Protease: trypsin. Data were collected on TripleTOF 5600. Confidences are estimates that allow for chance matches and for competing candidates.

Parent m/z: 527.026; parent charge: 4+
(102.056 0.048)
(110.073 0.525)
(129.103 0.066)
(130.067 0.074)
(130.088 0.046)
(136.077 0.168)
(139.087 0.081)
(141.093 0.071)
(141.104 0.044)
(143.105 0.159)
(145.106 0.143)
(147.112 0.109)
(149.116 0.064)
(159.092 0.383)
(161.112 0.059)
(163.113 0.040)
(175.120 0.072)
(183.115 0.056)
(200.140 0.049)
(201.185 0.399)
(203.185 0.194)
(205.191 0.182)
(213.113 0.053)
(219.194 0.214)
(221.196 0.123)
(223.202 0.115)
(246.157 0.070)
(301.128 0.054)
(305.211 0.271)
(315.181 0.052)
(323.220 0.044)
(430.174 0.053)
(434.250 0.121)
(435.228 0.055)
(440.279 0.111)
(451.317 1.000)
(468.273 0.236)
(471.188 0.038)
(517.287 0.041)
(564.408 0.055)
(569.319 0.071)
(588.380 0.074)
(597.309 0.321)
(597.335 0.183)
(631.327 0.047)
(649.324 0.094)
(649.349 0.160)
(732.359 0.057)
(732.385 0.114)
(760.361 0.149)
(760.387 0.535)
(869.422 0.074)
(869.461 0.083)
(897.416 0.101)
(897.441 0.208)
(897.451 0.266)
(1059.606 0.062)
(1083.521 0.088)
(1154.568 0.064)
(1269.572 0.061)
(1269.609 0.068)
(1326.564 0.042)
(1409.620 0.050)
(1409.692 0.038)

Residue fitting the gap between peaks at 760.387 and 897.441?
Taking the difference yields 137.054, in agreement with histidine (H), residue mass 137.059.

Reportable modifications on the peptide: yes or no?
Yes, this peptide carries an iTRAQ 8-plex tag on the N-terminus and an iTRAQ 8-plex tag on K12.

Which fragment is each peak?
- 102.056: E immonium
- 110.073: H immonium
- 136.077: Y immonium
- 159.092: W immonium
- 301.128: int YH
- 305.211: tag ion
- 430.174: int EYH
- 440.279: a1
- 451.317: y1
- 468.273: b1
- 564.408: y2
- 569.319: a2
- 597.309: b2
- 732.385: a3
- 760.387: b3
- 897.441: b4
- 1083.521: b5
- 1154.568: b6
- 1269.572: b7
- 1409.620: b9-H2O

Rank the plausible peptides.
(itraq8)-YEYHWADGTNIK(itraq8), probability 0.99

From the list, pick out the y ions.
y1 and y2.

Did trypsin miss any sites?
Zero.